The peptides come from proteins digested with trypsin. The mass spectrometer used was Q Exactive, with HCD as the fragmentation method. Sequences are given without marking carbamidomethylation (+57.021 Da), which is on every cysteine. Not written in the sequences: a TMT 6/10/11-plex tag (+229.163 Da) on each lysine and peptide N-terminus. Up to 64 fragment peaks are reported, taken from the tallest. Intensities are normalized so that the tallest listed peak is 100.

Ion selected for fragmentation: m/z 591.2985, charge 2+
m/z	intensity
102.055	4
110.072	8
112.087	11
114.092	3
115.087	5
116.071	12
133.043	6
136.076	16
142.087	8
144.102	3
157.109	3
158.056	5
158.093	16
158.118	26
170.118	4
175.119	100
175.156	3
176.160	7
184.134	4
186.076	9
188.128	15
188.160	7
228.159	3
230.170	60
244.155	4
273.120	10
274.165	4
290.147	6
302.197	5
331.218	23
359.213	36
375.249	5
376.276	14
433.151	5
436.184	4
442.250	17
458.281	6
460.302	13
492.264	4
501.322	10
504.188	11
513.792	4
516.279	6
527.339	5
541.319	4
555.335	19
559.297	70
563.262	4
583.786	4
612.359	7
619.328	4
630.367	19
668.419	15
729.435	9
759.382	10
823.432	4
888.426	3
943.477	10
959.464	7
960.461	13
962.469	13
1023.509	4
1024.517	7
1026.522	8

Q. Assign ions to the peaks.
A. {"175.119": "y1 +R", "290.147": "y2 +D", "563.262": "y4 +LC", "359.213": "b1 +E", "619.328": "b3 +M[+15.9949]I", "157.109": "y1-18", "158.093": "y1-17", "273.120": "y2-17", "433.151": "y3-17", "759.382": "y6-64", "442.250": "b2-64", "555.335": "b3-64", "668.419": "b4-64", "943.477": "b6-64", "331.218": "a1", "559.297": "parent-64(2+)", "102.055": "imm(E)", "112.087": "imm(R-17)", "133.043": "imm(C(cam))", "230.170": "whole tag"}

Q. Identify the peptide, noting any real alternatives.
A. EM[+15.9949]ILCDR (98%)

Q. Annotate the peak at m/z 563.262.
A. The signal at m/z 563.262 corresponds to y4, namely the last 4 residues (LCDR), charge 1+.

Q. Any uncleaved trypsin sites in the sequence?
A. It has none.